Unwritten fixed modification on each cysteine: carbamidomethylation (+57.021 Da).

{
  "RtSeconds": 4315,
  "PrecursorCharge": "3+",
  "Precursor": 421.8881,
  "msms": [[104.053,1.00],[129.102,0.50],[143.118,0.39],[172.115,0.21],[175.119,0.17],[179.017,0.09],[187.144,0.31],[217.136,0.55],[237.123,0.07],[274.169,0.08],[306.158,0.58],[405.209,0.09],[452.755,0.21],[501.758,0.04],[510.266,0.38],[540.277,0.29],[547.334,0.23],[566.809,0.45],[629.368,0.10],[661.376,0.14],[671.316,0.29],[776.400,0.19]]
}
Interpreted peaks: {"104.053": "immonium M", "129.102": "y1-H2O", "217.136": "a2", "274.169": "y4 2+", "452.755": "y7 2+", "501.758": "y8-NH3 2+", "510.266": "y8 2+", "547.334": "y4", "566.809": "y9 2+", "661.376": "y5", "776.400": "y6"}
Putative IDs:
1. MLDKDNPFRK: confident
Chemical formula: C55H90N16O16S
Calculated monoisotopic mass: 1262.6441 Da
Precursor error: -1.3 ppm
Intensity explained: 59%
Bond coverage: 6 of 9
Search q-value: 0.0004
Protein: Dipeptide ABC transporter-periplasmic binding protein (dppA-III, Q88PG5)
Taxon: Pseudomonas putida
Residues whose order the peaks leave open: P7-K10

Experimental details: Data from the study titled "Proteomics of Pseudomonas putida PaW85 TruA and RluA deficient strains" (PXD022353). The biological material was derived from Pseudomonas putida KT2440. Recorded for this sample: strain: PaW85 (KT2440 isogenic); material: whole cells; genotype: truA deletion; medium: M9 glucose + casamino acids; time: mid-log phase. Proteolysis: trypsin. Mass spectrometer: LTQ Orbitrap XL.